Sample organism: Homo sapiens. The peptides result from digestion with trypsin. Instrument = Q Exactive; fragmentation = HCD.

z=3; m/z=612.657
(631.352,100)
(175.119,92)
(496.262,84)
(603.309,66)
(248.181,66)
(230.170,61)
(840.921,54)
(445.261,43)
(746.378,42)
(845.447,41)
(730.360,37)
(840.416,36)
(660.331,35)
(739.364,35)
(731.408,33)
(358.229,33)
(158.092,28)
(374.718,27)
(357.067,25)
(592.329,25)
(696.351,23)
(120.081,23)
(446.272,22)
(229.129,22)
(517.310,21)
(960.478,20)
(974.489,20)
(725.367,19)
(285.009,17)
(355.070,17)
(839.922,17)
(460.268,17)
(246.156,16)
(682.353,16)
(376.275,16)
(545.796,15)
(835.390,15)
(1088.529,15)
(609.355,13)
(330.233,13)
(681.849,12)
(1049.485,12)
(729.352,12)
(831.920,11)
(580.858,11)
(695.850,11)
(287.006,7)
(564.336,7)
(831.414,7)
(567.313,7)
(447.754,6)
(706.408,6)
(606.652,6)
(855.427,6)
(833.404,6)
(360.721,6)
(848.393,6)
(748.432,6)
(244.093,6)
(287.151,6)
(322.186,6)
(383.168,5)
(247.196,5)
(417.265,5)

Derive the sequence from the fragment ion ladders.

A neutral mass of 1834.949 Da follows from the precursor at m/z 612.657 with charge 3+.

y ions: C-terminus first, starting mass water plus a proton (19.018):
y1 175.119: +156.101 = R
y2 246.156: +71.037 = A
y4 446.272: +200.116 = maybe L/I + S, or T + V; order not shown
y5 517.310: +71.038 = A
y6 631.352: +114.042 = N
y7 746.378: +115.026 = D
y8 845.447: +99.069 = V
y9 960.478: +115.031 = D
y10 1088.529: +128.051 = Q
Remainder from the last y ion to MH+: 747.43 = an unresolved gap

b ladder from the N-terminus, baseline proton = 1.007:
b1 358.229: +357.222 = Q with the terminal +229.16
b2 445.261: +87.032 = S
b3 592.329: +147.068 = F
b4 748.432: +156.103 = R

From these steps alone: (+229.16)-QSFRQDVDNA(200.116 Da)AR.

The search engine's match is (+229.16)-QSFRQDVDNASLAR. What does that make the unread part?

- SL: calculated 200.116, observed 200.116
Its calculated mass is 1834.949 Da, and the precursor gives 1834.949.

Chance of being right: 99%
Identified fragments:
631.35: y6
175.12: y1
496.26: b6^2
603.31: b8^2
230.17: tag ion
445.26: b2
746.38: y7
845.45: y8
730.36: b11-H2O^2
660.33: b9^2
739.36: b11^2
731.41: b4-NH3
358.23: b1
158.09: y1-NH3
374.72: b4^2
592.33: b3
696.35: y12^2
120.08: imm. F
446.27: y4
229.13: y2-NH3
517.31: y5
960.48: y9
974.49: b6-NH3
246.16: y2
545.80: b7^2
1088.53: y10
330.23: a1
729.35: y7-NH3
695.85: b10^2
564.34: a3
606.65: prec-H2O^3
748.43: b4
244.09: int QD
417.27: a2